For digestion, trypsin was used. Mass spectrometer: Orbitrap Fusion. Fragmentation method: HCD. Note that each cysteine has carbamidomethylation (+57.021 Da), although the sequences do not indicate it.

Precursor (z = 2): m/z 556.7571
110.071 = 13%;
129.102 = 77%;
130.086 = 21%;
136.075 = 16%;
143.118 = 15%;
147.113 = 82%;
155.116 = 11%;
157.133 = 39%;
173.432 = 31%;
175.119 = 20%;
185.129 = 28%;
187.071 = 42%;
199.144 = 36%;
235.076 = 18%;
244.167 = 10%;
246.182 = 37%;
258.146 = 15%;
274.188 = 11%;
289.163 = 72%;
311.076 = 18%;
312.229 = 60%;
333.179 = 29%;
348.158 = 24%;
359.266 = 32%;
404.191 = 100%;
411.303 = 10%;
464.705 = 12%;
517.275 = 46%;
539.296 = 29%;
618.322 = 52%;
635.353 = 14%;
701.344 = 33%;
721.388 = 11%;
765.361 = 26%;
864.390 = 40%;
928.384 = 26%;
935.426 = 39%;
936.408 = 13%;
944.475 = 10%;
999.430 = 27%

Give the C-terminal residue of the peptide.
Arginine [R].

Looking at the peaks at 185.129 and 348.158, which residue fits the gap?
They sit 163.029 apart, and that matches methionine (M) with dioxidation (residue mass 163.030).

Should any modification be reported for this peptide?
Reportable modification: yes; dioxidation on M3 and oxidation on M4.

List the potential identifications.
IAM(+31.99)M(+15.99)TLDGGR - 0.90

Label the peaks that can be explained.
  404.191 y4
  289.163 y3
  618.322 y6
  517.275 y5
  864.390 y8-CH4SO
  935.426 y9-CH4SO
  157.133 a2
  185.129 b2
  999.430 y9
  765.361 y7
  928.384 y8
  348.158 b3
  175.119 y1
  464.705 y8^2

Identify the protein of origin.
Acyl-CoA dehydrogenase, C-terminal domain protein (bcd2, D5RDU9), residues 236 to 245.